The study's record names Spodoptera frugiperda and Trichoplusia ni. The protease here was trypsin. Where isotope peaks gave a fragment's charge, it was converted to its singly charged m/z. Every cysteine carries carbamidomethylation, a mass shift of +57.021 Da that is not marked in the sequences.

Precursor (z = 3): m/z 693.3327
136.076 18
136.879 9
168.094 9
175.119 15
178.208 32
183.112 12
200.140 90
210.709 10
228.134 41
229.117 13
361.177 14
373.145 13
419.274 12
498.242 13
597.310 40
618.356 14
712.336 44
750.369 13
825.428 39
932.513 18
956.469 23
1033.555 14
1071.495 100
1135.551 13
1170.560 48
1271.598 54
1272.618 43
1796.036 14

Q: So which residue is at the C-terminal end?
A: R (arginine).

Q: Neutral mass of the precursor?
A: Evaluating 3 × (m/z − 1.00728) gives 2076.976 Da.

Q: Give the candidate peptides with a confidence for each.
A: NLSTYDLTVDMLDVHADR, probability 0.99

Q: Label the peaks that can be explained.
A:
136.076: Imm-Y
175.119: y1
200.140: a2
228.134: b2
229.117: int(DL)
361.177: y3
498.242: y4
597.310: y5
712.336: y6
750.369: y13^2+
825.428: y7
956.469: y8
1071.495: y9
1170.560: y10
1271.598: y11

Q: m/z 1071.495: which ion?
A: The m/z 1071.495 peak is y9, meaning the last 9 residues (DMLDVHADR), charge 1+.

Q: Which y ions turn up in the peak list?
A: y1, y3, y4, y5, y6, y7, y8, y9, y10, y11 and y13.

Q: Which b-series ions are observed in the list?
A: b2.

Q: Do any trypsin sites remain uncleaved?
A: None present.